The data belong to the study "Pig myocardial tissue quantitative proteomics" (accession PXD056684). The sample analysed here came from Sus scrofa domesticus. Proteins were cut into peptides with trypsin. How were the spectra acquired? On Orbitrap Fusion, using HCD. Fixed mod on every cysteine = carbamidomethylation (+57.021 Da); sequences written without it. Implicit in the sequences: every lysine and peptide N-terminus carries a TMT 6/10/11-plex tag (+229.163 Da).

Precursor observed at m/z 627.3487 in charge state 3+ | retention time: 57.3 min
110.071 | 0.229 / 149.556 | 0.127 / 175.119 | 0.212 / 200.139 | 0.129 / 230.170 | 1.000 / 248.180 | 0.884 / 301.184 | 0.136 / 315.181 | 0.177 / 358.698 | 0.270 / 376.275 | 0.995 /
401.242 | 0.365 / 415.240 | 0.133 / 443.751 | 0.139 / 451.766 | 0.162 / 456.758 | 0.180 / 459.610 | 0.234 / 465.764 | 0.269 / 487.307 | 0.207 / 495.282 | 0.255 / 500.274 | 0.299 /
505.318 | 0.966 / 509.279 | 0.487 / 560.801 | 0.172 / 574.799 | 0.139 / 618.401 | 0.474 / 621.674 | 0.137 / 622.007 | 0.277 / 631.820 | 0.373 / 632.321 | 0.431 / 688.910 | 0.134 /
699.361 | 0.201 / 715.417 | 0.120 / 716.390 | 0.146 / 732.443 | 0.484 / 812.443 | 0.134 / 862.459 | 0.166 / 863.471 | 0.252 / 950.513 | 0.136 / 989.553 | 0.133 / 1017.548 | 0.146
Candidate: RNESLTSMNLEK
ID confidence: high, 99%
Calculated mass: 1879.0239 Da
Share of listed intensity explained: 70%
Backbone bonds with an ion: 9 of 11
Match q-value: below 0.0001
Neutral mass: 1879.024 Da
Interpreted peaks:
intact tag	230.17
y1	376.28
y2	505.32
b7 2+	509.28
y4	732.44
y3	618.40
b9 2+ M+1	632.32
b9 2+	631.82
b7-H2O 2+	500.27
prec-NH3 3+ M+1	622.01
b4 2+	358.70
b6 2+	465.76
y2-H2O	487.31
b4-NH3	699.36
b6-H2O 2+	456.76
b3 2+	315.18
b7	1017.55
b4	716.39
b8 2+	574.80
prec-NH3 3+	621.67
y6	950.51
b5-NH3	812.44
a7	989.55
b5 2+	415.24
y4-NH3	715.42